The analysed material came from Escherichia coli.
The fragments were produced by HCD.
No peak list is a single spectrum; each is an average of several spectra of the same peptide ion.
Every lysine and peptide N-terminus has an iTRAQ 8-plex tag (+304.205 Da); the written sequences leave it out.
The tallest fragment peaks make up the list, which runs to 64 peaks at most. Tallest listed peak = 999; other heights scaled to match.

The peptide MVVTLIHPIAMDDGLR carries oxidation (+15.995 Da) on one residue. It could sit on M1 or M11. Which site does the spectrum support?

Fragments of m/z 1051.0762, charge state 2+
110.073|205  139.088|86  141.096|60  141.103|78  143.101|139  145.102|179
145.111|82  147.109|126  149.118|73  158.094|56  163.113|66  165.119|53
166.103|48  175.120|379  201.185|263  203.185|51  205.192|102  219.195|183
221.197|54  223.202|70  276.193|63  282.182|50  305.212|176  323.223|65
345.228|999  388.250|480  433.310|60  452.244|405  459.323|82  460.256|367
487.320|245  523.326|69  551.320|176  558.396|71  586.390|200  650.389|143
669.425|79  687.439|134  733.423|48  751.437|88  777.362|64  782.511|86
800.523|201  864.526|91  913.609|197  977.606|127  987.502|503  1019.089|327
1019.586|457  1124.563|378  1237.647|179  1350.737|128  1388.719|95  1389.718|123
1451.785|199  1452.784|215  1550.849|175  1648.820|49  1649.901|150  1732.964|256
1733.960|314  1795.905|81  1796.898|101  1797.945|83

Site = M1; peptide = M(+15.99)VVTLIHPIAMDDGLR. y9 at 987.502, y10 at 1124.563 and y13 at 1451.785: consistent with M1, not with M11.

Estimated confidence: high
Fragment annotation: 110.073 imm H; 158.094 y1-NH3; 175.120 y1; 282.182 internal-PIA; 305.212 intact tag; 345.228 y3; 460.256 y4; 487.320 b2-CH4SO; 523.326 a2; 551.320 b2; 586.390 b3-CH4SO; 650.389 b3; 687.439 b4-CH4SO; 733.423 b4-H2O; 751.437 b4; 777.362 y7; 800.523 b5-CH4SO; 864.526 b5; 913.609 b6-CH4SO; 977.606 b6; 987.502 y9; 1019.089 precursor-CH4SO^2; 1019.586 precursor-CH4SO^2 M+1; 1124.563 y10; 1237.647 y11; 1350.737 y12; 1451.785 y13; 1452.784 y13 M+1; 1550.849 y14; 1649.901 y15